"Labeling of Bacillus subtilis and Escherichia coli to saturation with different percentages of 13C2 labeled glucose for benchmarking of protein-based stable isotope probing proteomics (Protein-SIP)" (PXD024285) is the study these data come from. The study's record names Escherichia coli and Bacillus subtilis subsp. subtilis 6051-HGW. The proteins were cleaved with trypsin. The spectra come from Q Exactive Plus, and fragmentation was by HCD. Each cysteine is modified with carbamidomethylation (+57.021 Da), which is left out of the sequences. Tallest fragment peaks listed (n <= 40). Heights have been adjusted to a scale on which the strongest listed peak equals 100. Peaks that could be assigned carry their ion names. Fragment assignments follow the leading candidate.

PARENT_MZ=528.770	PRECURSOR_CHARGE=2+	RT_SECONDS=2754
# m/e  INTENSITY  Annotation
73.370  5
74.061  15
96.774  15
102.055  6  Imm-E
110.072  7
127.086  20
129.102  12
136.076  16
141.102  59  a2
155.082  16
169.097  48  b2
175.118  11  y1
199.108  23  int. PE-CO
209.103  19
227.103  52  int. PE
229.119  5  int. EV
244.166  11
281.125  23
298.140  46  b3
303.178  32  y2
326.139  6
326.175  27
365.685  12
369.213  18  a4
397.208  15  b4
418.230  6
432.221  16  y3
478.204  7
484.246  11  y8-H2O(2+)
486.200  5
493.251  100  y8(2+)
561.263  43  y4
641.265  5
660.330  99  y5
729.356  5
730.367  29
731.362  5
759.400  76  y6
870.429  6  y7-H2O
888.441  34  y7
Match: APEVVEEQR
How sure: 0.99
Also possible: none
Mods: none; Formula: C44H73N13O17; Cleavages seen: 8 of 8; Protein: Dual-specificity RNA methyltransferase RlmN (rlmN, Q8XAA4); Residues: 79-87; Species: Escherichia coli